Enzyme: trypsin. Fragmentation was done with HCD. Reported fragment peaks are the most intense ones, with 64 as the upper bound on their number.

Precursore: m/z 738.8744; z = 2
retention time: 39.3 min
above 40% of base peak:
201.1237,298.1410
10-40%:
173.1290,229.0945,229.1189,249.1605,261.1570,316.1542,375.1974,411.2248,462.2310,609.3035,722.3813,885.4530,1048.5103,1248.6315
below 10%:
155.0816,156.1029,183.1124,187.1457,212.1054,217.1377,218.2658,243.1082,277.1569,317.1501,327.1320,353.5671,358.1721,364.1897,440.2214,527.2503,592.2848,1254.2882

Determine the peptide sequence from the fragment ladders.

With a charge of 2+, the precursor at m/z 738.8744 amounts to 1475.734 Da as a neutral molecule.

Series: y; read from: C-terminus; start: water plus a proton (19.018):
y2 261.1570: +242.1392 = a gap that fits E + L/I, or K + N (order open)
y3 375.1974: +114.0404 = N
y4 462.2310: +87.0336 = S
y5 609.3035: +147.0725 = F
y6 722.3813: +113.0778 = L/I
y7 885.4530: +163.0717 = Y
y8 1048.5103: +163.0573 = Y
y10 1248.6315: +200.1212 = a gap that fits L/I + S, or T + V (order open)
How far from the last y ion to MH+? 228.11 = a gap that fits D + L/I, or E + V, or M + P (order open)

Take a proton (1.007) as the start and read the b series from the N-terminus:
b2 229.1189: +228.1116 = a gap that fits D + L/I, or E + V, or M + P (order open)
b3 316.1542: +87.0353 = S

The complement of y 1048.5103 lies 113.08 from b 316.1542: L/I

That gives [228.1116 Da]SLYYLFSN[242.1392 Da]; these steps do not settle the rest. L is written for L/I.

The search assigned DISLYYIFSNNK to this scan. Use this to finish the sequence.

Gap 228.1116 -> DI (228.111)
Gap 242.1392 -> NK (242.138)
Whole peptide: calculated 1475.730 Da, measured 1475.734.

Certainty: high, 99%
Ion assignments: a2 201.1237, b3-H2O 298.1410, y5 609.3035, y8 1048.5103, b3 316.1542, y4 462.2310, y7 885.4530, b2 229.1189, y6 722.3813, y10 1248.6315, internal-LY-CO 249.1605, b4-H2O 411.2248, y3 375.1974, internal-NN 229.0945, y2 261.1570, internal-SLY 364.1897, internal-SLYY 527.2503, internal-LYY 440.2214, y3-NH3 358.1721, internal-LY 277.1569